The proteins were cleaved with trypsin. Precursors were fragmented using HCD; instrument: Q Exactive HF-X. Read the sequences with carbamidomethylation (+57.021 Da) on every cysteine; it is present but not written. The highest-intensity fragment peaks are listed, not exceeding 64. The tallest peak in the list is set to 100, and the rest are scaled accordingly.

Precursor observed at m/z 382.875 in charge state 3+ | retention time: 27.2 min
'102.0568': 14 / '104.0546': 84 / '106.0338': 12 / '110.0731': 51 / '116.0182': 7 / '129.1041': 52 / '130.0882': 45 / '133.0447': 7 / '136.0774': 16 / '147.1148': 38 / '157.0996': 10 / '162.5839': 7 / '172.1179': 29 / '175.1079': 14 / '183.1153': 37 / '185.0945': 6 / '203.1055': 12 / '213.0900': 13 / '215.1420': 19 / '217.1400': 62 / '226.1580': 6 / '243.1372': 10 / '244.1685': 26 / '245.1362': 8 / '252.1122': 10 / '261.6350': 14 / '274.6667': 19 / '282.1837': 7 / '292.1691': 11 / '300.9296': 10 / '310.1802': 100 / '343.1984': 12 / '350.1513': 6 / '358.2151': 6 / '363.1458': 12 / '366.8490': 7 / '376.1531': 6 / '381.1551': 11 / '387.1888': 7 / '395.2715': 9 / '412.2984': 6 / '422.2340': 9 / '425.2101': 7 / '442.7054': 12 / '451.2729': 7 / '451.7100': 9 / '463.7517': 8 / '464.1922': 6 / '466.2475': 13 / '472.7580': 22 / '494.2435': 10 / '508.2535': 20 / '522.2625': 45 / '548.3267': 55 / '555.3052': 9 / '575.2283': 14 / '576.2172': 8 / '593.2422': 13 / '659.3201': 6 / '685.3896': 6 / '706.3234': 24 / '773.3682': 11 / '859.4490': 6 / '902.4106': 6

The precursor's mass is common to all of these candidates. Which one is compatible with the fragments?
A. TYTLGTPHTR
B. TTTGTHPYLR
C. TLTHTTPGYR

Best fit: B
Ion types: b and y; matched: 0 for A, 8 for B and 1 for C.

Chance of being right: 0.99
Identified fragments:
110.0731 Imm-H
136.0774 Imm-Y
175.1079 a2
185.0945 b2-18
203.1055 b2
274.6667 y4^2
343.1984 y5^2
422.2340 y7^2
451.2729 y3
463.7517 y8-18^2
472.7580 y8^2
548.3267 y4
685.3896 y5